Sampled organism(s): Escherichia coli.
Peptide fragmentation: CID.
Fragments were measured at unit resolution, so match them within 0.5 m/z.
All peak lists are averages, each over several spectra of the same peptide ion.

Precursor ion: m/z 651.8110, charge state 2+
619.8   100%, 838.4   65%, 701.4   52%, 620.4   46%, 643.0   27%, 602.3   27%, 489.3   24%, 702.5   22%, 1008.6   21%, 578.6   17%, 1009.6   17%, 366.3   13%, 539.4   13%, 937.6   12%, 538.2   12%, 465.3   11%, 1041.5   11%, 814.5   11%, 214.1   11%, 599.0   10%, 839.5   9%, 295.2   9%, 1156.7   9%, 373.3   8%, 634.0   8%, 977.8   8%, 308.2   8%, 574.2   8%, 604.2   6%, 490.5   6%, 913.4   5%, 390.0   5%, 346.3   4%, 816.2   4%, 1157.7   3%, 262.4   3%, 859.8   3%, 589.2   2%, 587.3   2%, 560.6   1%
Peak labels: y2 262.4, y4 489.3, y5 604.2, y6 701.4, y7 838.4, y8 937.6, y9 1008.6, y10++ 578.6, b2 295.2, b3 366.3, b4 465.3, b5 602.3, b7 814.5, b8 913.4, b9 1041.5, b10 1156.7, y3-NH3 373.3, y5-NH3 587.3, precursor-H2O++ 643.0, y6 M+1 702.5, y7 M+1 839.5, y9 M+1 1009.6, b10 M+1 1157.7
Possible sequences:
* FM[Oxidation]AVHPDVQDK [firm, 99%]
Protein match: Probable acyltransferase FabY (fabY, P0ADQ2)
Position in protein: 89-99
Taxon: Escherichia coli